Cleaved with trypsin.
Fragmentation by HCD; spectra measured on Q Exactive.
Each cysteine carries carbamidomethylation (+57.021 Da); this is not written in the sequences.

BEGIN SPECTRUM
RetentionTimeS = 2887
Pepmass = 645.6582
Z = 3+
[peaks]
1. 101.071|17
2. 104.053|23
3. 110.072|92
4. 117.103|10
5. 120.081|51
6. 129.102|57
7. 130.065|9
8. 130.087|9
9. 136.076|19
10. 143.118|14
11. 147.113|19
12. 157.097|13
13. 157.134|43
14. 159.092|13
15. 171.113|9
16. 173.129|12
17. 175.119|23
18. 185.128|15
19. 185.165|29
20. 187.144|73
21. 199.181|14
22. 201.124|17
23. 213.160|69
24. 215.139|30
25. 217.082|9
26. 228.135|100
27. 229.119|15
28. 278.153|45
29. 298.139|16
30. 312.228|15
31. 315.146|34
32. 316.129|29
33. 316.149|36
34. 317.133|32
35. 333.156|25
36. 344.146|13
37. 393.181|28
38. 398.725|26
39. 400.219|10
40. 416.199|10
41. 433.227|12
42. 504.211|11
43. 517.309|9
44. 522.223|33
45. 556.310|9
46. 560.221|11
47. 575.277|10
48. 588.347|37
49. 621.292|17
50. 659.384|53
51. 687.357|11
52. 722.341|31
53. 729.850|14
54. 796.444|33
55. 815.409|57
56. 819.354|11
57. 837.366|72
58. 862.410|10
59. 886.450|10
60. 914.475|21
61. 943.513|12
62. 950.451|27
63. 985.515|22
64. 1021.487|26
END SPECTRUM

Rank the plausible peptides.
VKGDVGMAGVAIDTVEDMK
Conf.: secure

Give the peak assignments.
mz,ion
228.14,internal AGV
837.37,y_7
815.41,b_9
129.10,y_1-H2O
278.15,y_2
316.15,internal DTV
522.22,y_4
722.34,y_6
393.18,y_3
950.45,y_8
1021.49,y_9
104.05,imm. M
985.52,b_11
914.48,b_10
147.11,y_1
621.29,y_5
298.14,internal DTV-H2O
344.15,internal VED
504.21,y_4-H2O
687.36,b_7
819.35,y_7-H2O
400.22,b_4
130.09,y_1-NH3
556.31,b_6

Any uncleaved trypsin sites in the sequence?
The missed-cleavage count is 1, with no cut after K2.